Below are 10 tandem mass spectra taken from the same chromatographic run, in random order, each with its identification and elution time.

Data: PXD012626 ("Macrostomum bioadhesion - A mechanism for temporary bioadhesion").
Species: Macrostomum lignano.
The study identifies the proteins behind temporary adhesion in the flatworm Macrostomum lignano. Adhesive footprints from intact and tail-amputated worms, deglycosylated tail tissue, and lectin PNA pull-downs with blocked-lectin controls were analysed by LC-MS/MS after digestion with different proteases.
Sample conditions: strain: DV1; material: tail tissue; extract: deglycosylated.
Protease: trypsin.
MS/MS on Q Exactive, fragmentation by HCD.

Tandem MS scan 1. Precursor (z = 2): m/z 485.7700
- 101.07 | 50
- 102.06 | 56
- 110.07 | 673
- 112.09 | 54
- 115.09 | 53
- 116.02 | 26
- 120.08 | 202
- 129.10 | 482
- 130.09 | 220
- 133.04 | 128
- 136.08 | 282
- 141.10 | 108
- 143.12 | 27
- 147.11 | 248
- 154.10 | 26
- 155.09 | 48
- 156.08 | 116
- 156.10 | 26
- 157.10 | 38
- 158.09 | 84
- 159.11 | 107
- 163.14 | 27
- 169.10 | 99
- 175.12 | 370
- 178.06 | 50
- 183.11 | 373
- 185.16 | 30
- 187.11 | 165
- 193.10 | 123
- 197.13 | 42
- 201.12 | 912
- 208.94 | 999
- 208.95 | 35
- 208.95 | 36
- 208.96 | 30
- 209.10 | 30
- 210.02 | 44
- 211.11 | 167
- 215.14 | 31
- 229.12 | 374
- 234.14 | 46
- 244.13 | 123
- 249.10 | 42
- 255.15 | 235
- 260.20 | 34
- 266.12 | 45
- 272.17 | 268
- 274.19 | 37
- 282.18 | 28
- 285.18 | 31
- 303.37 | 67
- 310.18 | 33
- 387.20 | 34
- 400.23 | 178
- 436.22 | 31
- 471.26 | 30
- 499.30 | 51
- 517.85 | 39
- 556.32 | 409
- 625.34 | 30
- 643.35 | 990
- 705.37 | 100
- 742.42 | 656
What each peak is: 175.12 = y1 | 272.17 = y2 | 400.23 = y3 | 499.30 = y4 | 556.32 = y5 | 643.35 = y6 | 742.42 = y7 | 229.12 = b2 | 158.09 = y1-NH3 | 255.15 = y2-NH3 | 625.34 = y6-H2O | 211.11 = b2-H2O | 310.18 = b3-H2O | 102.06 = a1 | 201.12 = a2 | 129.10 = int. GV-CO | 157.10 = int. GV | 159.11 = int. VS-CO | 169.10 = int. VS-H2O | 187.11 = int. VS | 244.13 = int. VSG | 101.07 = Q immonium | 112.09 = R-NH3 immonium
Best match: EVVSGVQPR (very strong)
RT (min): 22.1

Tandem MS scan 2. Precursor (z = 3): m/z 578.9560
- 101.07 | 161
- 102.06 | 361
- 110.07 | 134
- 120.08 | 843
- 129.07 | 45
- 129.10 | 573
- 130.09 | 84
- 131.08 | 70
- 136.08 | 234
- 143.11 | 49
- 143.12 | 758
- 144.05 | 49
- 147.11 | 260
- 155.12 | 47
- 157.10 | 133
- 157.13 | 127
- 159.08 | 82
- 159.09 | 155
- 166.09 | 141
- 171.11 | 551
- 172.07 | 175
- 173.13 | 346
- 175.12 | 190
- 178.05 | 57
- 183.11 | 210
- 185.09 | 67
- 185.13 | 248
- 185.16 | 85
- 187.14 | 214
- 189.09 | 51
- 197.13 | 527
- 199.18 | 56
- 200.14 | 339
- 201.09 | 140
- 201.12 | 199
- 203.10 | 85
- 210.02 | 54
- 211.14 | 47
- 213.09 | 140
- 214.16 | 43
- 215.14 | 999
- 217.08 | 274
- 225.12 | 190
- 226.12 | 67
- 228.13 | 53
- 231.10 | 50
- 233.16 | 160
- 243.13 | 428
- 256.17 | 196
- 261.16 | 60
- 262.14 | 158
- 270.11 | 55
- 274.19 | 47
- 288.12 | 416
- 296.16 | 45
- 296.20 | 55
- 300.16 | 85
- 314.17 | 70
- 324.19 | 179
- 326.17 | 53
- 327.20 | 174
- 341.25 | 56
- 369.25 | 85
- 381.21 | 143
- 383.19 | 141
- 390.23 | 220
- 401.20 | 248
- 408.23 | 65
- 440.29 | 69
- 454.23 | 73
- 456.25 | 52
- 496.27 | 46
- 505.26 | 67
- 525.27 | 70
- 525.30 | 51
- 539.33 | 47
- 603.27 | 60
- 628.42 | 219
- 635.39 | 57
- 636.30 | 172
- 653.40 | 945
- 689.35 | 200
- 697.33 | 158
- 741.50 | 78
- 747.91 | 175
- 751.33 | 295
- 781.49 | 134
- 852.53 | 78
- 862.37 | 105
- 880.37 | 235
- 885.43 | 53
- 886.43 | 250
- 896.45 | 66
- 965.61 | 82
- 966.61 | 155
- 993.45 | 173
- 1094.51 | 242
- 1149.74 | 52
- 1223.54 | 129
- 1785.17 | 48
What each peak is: 147.11 = y1 | 262.14 = y2 | 390.23 = y3 | 505.26 = y4 | 636.30 = y5 | 751.33 = y6 | 880.37 = y7 | 993.45 = y8 | 1223.54 = y10 | 697.33 = y12++ | 243.13 = b2 | 129.10 = y1-H2O | 130.09 = y1-NH3 | 862.37 = y7-H2O | 603.27 = y10-H2O++ | 225.12 = b2-H2O | 324.19 = b3-H2O | 381.21 = b4-H2O | 102.06 = a1 | 215.14 = a2 | 300.16 = int. GLE | 401.20 = int. GLET
Best match: ELVGLETLEDMDKDK (very strong)
RT (min): 49.0

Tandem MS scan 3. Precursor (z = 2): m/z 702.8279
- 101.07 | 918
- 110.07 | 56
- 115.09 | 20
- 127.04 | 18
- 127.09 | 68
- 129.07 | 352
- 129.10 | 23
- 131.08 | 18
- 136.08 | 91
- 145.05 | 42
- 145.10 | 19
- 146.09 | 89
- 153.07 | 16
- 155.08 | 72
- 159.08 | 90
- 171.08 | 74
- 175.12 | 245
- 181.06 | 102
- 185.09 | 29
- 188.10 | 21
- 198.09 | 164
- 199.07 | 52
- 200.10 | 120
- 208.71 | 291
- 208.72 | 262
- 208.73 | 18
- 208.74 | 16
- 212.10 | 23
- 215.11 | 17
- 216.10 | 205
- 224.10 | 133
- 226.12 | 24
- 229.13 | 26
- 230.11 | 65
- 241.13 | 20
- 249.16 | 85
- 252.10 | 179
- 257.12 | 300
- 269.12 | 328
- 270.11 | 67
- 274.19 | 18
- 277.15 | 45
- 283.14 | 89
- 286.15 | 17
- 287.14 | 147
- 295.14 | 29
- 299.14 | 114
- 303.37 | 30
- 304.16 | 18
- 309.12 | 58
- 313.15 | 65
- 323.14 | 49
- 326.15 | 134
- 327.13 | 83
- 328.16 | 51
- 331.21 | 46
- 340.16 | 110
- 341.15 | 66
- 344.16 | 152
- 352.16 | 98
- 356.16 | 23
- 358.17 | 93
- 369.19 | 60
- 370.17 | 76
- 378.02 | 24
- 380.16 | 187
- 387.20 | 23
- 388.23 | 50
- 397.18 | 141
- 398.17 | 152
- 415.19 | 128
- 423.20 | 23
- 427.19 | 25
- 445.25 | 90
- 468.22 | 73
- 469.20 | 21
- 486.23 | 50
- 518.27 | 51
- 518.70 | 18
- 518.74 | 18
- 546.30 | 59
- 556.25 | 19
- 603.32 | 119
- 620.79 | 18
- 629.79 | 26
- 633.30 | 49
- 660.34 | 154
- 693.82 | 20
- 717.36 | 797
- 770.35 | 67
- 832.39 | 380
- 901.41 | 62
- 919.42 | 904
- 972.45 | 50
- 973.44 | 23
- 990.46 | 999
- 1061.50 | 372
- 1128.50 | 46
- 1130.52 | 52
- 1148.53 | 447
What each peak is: 175.12 = y1 | 274.19 = y2 | 331.21 = y3 | 388.23 = y4 | 445.25 = y5 | 546.30 = y6 | 603.32 = y7 | 660.34 = y8 | 717.36 = y9 | 832.39 = y10 | 919.42 = y11 | 990.46 = y12 | 1061.50 = y13 | 1148.53 = y14 | 129.07 = b2 | 257.12 = b3 | 344.16 = b4 | 415.19 = b5 | 486.23 = b6 | 901.41 = y11-H2O | 972.45 = y12-H2O | 973.44 = y12-NH3 | 1130.52 = y14-H2O | 629.79 = y15-H2O++ | 326.15 = b4-H2O | 327.13 = b4-NH3 | 397.18 = b5-H2O | 398.17 = b5-NH3 | 468.22 = b6-H2O | 469.20 = b6-NH3 | 101.07 = a2 | 229.13 = a3 | 387.20 = a5 | 693.82 = precursor-H2O++ | 131.08 = int. SA-CO | 159.08 = int. SA | 188.10 = int. QS-CO | 198.09 = int. QS-H2O | 200.10 = int. AQ | 212.10 = int. SAA-H2O | 216.10 = int. QS | 230.11 = int. SAA | 269.12 = int. AQS-H2O | 287.14 = int. AQS | 358.17 = int. AQSA
Best match: GAQSAASDGGGTGGGVR (very strong)
RT (min): 16.0

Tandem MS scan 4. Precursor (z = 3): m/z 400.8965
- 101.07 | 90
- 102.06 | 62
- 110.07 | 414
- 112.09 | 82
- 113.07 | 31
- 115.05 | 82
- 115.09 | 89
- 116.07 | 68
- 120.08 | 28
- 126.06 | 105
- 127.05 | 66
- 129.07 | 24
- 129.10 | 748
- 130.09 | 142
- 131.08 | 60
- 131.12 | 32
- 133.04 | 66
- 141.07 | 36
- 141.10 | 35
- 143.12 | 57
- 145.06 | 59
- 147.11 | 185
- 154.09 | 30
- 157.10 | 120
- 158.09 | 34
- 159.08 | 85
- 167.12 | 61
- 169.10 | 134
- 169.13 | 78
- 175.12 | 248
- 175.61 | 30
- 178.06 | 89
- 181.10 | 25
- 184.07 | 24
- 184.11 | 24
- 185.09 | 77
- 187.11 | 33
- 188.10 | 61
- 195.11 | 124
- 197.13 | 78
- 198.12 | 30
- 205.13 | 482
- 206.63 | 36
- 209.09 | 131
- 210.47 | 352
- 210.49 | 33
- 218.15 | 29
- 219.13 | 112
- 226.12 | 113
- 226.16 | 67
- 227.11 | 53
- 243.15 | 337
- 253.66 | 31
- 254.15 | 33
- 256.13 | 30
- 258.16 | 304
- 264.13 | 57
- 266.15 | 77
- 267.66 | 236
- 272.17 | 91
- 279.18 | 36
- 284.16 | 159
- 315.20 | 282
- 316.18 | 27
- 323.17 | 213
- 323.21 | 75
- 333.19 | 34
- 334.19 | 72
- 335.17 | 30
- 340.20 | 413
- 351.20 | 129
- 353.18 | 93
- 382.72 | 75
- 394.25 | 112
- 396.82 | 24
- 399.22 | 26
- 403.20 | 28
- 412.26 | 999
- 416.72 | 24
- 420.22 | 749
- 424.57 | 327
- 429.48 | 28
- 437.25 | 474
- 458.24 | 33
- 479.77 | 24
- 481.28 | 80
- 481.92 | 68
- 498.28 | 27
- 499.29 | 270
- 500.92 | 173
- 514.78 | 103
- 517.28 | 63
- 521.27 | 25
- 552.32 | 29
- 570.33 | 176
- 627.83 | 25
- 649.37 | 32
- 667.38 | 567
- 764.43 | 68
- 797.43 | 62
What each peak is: 147.11 = y1 | 218.15 = y2 | 315.20 = y3 | 412.26 = y4 | 206.63 = y4++ | 499.29 = y5 | 570.33 = y6 | 667.38 = y7 | 334.19 = y7++ | 764.43 = y8 | 382.72 = y8++ | 479.77 = y10++ | 243.15 = b2 | 340.20 = b3 | 437.25 = b4 | 219.13 = b4++ | 267.66 = b5++ | 316.18 = b6++ | 129.10 = y1-H2O | 130.09 = y1-NH3 | 394.25 = y4-H2O | 481.28 = y5-H2O | 552.32 = y6-H2O | 649.37 = y7-H2O | 226.12 = b2-NH3 | 113.07 = b2-H2O++ | 323.17 = b3-NH3 | 420.22 = b4-NH3 | 517.28 = b5-NH3 | 131.08 = int. AS-CO | 141.07 = int. AS-H2O | 141.10 = int. PA-CO | 157.10 = int. SP-CO | 159.08 = int. AS | 167.12 = int. PP-CO | 169.10 = int. PA | 185.09 = int. SP | 195.11 = int. PP | 226.16 = int. KP | 256.13 = int. PAS | 266.15 = int. PPA | 323.21 = int. KPP | 353.18 = int. PPAS | 521.27 = int. PASPPA
Best match: NKPPPPASPPAK (very strong)
RT (min): 15.0

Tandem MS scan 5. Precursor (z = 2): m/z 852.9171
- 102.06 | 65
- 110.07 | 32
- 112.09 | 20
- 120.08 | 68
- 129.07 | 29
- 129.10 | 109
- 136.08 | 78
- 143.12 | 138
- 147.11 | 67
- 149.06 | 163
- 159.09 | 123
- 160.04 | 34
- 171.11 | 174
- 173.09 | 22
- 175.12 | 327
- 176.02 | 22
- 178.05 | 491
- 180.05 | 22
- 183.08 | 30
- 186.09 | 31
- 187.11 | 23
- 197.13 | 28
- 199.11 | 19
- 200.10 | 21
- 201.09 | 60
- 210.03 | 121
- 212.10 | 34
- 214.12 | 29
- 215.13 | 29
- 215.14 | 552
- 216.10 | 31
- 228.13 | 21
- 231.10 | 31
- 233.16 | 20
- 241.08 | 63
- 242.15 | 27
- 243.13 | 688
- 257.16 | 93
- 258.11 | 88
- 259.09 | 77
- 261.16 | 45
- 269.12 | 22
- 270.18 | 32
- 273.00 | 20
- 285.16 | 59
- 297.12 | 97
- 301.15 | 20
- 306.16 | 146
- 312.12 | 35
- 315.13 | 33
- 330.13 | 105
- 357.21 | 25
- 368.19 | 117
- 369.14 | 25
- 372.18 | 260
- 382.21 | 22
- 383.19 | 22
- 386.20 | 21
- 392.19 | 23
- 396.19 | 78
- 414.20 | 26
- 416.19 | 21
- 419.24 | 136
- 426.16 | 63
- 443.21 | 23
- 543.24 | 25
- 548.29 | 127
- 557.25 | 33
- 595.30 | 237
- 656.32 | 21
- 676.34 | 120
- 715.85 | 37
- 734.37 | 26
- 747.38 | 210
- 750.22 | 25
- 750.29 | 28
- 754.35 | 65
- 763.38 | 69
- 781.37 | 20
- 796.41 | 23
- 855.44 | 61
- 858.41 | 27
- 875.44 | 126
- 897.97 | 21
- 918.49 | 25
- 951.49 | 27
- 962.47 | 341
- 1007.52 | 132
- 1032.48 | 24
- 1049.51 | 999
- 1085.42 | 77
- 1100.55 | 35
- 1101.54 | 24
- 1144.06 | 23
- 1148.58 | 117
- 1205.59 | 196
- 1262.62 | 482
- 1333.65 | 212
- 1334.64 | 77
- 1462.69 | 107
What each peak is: 175.12 = y1 | 306.16 = y2 | 419.24 = y3 | 548.29 = y4 | 676.34 = y5 | 747.38 = y6 | 875.44 = y7 | 962.47 = y8 | 1049.51 = y9 | 1148.58 = y10 | 1205.59 = y11 | 1262.62 = y12 | 1333.65 = y13 | 1462.69 = y14 | 243.13 = b2 | 372.18 = b3 | 443.21 = b4 | 557.25 = b6 | 656.32 = b7 | 858.41 = y7-NH3 | 1032.48 = y9-NH3 | 215.14 = a2 | 129.07 = int. AG | 173.09 = int. EA-CO | 183.08 = int. EA-H2O | 186.09 = int. AGG | 187.11 = int. VS | 200.10 = int. QA | 201.09 = int. EA | 214.12 = int. GGV | 216.10 = int. SQ | 231.10 = int. EE-CO | 241.08 = int. EE-H2O | 258.11 = int. QE | 259.09 = int. EE | 285.16 = int. AGGV | 301.15 = int. GGVS | 312.12 = int. EEA-H2O | 315.13 = int. EAGG | 330.13 = int. EEA | 102.06 = E immonium | 112.09 = R-NH3 immonium
Best match: LEEAGGVSSQAQELMR (very strong)
RT (min): 37.4

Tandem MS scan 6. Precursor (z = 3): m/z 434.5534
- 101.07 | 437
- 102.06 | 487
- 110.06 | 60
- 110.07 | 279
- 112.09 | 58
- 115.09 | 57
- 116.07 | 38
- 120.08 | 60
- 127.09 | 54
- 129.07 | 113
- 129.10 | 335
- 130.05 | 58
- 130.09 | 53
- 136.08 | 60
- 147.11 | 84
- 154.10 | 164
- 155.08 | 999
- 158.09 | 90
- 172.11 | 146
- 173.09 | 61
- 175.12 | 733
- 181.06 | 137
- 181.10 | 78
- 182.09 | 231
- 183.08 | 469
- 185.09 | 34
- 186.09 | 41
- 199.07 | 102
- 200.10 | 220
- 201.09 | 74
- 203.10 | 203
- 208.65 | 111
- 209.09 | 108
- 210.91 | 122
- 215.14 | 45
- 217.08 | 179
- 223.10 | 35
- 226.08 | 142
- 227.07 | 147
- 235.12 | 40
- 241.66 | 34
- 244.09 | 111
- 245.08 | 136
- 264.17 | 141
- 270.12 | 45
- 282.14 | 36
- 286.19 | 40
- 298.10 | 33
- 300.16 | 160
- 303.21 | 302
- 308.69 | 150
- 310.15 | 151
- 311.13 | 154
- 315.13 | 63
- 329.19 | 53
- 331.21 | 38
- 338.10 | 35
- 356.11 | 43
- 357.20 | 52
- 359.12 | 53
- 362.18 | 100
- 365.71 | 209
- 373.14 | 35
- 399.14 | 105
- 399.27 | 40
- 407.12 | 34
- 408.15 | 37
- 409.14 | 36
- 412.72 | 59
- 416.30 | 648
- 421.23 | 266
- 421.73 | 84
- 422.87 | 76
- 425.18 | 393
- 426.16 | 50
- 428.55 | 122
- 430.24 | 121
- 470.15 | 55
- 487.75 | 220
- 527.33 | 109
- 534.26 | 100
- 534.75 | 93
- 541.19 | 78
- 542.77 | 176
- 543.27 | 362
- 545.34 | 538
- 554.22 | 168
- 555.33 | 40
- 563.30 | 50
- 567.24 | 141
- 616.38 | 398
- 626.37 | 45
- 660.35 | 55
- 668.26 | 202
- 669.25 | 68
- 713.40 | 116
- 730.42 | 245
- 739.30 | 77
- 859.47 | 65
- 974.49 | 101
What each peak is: 175.12 = y1 | 303.21 = y2 | 416.30 = y3 | 208.65 = y3++ | 545.34 = y4 | 616.38 = y5 | 308.69 = y5++ | 730.42 = y6 | 365.71 = y6++ | 859.47 = y7 | 430.24 = y7++ | 974.49 = y8 | 487.75 = y8++ | 200.10 = b2 | 158.09 = y1-NH3 | 286.19 = y2-NH3 | 399.27 = y3-NH3 | 527.33 = y4-H2O | 264.17 = y4-H2O++ | 713.40 = y6-NH3 | 357.20 = y6-NH3++ | 421.23 = y7-H2O++ | 421.73 = y7-NH3++ | 542.77 = y9-H2O++ | 543.27 = y9-NH3++ | 182.09 = b2-H2O | 183.08 = b2-NH3 | 310.15 = b3-H2O | 311.13 = b3-NH3 | 425.18 = b4-H2O | 554.22 = b5-H2O | 668.26 = b6-H2O | 669.25 = b6-NH3 | 739.30 = b7-H2O | 101.07 = a1 | 172.11 = a2 | 428.55 = precursor-H2O+++ | 173.09 = int. AE-CO | 186.09 = int. NA | 201.09 = int. AE | 217.08 = int. DE-CO | 227.07 = int. DE-H2O | 244.09 = int. QD | 245.08 = int. DE | 315.13 = int. AQD | 359.12 = int. DEN | 373.14 = int. QDE | 102.06 = E immonium | 112.09 = R-NH3 immonium
Best match: QAQDENAELKR (very strong)
RT (min): 16.8

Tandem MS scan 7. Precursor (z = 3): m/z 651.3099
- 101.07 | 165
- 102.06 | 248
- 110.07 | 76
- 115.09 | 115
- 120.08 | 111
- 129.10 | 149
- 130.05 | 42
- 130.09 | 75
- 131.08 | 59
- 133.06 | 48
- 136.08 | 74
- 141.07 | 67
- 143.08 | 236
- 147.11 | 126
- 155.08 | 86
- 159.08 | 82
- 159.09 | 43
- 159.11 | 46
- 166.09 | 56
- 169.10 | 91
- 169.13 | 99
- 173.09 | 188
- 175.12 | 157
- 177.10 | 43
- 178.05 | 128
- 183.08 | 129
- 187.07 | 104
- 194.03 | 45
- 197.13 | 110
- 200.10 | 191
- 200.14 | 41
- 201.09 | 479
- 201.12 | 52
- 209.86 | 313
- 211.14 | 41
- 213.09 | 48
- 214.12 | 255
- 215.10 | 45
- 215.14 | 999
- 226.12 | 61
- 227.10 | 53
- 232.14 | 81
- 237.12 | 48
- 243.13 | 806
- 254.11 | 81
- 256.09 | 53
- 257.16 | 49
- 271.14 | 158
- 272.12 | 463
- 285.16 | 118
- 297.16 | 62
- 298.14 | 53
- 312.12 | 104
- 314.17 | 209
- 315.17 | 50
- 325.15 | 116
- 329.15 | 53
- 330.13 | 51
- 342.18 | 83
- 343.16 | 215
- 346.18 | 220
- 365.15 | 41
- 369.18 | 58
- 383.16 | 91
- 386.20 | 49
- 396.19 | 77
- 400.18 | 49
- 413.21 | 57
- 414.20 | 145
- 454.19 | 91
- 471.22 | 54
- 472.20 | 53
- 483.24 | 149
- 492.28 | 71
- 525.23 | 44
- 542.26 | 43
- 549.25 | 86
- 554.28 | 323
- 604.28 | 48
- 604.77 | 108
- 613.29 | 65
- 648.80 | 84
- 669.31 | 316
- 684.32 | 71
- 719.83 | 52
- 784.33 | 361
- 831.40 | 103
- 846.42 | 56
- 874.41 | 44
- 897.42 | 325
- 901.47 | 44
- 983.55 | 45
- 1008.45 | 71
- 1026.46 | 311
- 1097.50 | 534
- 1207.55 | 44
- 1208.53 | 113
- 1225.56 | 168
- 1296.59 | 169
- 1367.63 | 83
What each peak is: 175.12 = y1 | 232.14 = y2 | 346.18 = y3 | 483.24 = y4 | 554.28 = y5 | 669.31 = y6 | 784.33 = y7 | 897.42 = y8 | 1026.46 = y9 | 1097.50 = y10 | 549.25 = y10++ | 1225.56 = y11 | 1296.59 = y12 | 648.80 = y12++ | 1367.63 = y13 | 684.32 = y13++ | 719.83 = y14++ | 243.13 = b2 | 314.17 = b3 | 1008.45 = y9-H2O | 1207.55 = y11-H2O | 1208.53 = y11-NH3 | 604.28 = y11-H2O++ | 604.77 = y11-NH3++ | 215.14 = a2 | 115.09 = int. AA-CO | 143.08 = int. AA | 159.08 = int. DA-CO | 173.09 = int. EA-CO | 183.08 = int. EA-H2O | 187.07 = int. DA | 200.10 = int. AQ | 201.09 = int. EA | 214.12 = int. AAA | 254.11 = int. AEA-H2O | 271.14 = int. AAQ | 272.12 = int. AEA | 285.16 = int. AAAA | 312.12 = int. EAE-H2O | 329.15 = int. QAE | 330.13 = int. EAE | 342.18 = int. AAAQ | 343.16 = int. AEAA | 400.18 = int. AQAE | 101.07 = Q immonium | 102.06 = E immonium | 110.07 = H immonium
Best match: LEAEAAAAQAEIDDAHNGR (very strong)
RT (min): 32.3

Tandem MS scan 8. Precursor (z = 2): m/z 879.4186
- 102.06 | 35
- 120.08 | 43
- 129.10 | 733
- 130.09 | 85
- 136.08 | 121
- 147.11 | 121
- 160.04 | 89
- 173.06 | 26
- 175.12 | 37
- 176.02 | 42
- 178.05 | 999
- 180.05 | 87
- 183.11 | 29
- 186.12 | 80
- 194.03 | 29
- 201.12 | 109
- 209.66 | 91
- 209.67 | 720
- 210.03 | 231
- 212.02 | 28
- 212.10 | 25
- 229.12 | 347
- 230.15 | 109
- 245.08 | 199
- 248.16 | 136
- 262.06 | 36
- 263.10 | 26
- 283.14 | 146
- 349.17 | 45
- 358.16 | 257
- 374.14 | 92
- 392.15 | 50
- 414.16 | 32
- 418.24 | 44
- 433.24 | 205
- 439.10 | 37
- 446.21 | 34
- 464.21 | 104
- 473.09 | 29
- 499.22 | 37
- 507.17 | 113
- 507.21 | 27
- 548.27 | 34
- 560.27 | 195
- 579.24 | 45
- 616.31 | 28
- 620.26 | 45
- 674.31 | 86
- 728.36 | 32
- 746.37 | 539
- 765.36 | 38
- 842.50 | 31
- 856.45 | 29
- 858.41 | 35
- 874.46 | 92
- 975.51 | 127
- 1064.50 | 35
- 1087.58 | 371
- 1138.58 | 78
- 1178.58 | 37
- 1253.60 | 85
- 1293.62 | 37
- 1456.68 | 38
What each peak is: 147.11 = y1 | 248.16 = y2 | 433.24 = y4 | 548.27 = y5 | 746.37 = y7 | 874.46 = y8 | 975.51 = y9 | 1138.58 = y10 | 1253.60 = y11 | 765.36 = y13++ | 229.12 = b2 | 358.16 = b3 | 620.26 = b5 | 129.10 = y1-H2O | 130.09 = y1-NH3 | 230.15 = y2-H2O | 728.36 = y7-H2O | 856.45 = y8-H2O | 201.12 = a2 | 374.14 = int. DEF-H2O | 392.15 = int. DEF | 499.22 = int. PTDGQ | 507.17 = int. DEFD | 102.06 = E immonium | 120.08 = F immonium | 136.08 = Y immonium
Best match: IDEFDYTKPTDGQTK (very strong)
RT (min): 30.2

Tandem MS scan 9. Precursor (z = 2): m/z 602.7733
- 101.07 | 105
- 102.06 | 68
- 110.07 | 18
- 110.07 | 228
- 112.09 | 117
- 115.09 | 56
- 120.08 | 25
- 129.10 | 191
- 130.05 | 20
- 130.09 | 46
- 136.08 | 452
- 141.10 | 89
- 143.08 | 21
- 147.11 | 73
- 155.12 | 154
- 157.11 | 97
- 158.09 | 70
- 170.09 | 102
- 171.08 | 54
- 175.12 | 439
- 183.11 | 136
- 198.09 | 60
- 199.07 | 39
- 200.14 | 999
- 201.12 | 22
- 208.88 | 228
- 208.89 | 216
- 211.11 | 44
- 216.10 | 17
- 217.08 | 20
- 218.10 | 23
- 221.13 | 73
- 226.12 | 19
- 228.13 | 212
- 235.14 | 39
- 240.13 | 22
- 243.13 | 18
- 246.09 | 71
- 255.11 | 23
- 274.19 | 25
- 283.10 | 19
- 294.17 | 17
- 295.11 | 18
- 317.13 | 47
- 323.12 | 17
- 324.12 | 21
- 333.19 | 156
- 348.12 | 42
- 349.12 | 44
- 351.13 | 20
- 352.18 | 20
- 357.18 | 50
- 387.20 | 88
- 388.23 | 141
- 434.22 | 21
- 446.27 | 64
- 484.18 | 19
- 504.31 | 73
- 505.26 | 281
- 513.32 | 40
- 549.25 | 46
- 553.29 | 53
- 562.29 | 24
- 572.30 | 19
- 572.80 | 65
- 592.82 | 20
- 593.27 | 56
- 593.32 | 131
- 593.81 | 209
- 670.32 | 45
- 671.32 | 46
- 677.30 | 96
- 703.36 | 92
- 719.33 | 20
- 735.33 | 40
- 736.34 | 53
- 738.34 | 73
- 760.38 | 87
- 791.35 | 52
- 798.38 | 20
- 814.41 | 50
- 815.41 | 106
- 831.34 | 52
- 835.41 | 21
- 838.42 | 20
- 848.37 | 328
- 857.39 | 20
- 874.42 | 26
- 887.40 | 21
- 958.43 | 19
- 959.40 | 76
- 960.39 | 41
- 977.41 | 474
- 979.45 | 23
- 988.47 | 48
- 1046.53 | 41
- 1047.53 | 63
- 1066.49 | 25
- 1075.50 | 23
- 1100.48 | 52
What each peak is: 175.12 = y1 | 274.19 = y2 | 434.22 = y3 | 505.26 = y4 | 677.30 = y6 | 791.35 = y7 | 848.37 = y8 | 977.41 = y9 | 228.13 = b2 | 357.18 = b3 | 157.11 = y1-H2O | 158.09 = y1-NH3 | 831.34 = y8-NH3 | 959.40 = y9-H2O | 960.39 = y9-NH3 | 211.11 = b2-NH3 | 200.14 = a2 | 102.06 = E immonium | 112.09 = R-NH3 immonium
Best match: NIEGNGDAC(cam)VR (very strong)
RT (min): 21.0

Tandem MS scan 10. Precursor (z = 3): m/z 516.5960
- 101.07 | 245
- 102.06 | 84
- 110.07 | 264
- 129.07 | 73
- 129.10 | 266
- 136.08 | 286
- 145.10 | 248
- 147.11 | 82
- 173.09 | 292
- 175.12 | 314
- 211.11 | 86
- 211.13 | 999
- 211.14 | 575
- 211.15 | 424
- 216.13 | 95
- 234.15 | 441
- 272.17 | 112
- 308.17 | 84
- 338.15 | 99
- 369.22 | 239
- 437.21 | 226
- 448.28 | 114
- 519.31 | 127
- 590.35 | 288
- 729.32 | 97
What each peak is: 147.11 = y1 | 234.15 = y2 | 448.28 = y4 | 519.31 = y5 | 590.35 = y6 | 308.17 = b3 | 437.21 = b4 | 729.32 = b6 | 129.10 = y1-H2O | 216.13 = y2-H2O | 338.15 = int. AHE | 101.07 = Q immonium | 102.06 = E immonium | 110.07 = H immonium | 136.08 = Y immonium
Best match: VAHEYETQAATLSK (very strong)
RT (min): 24.2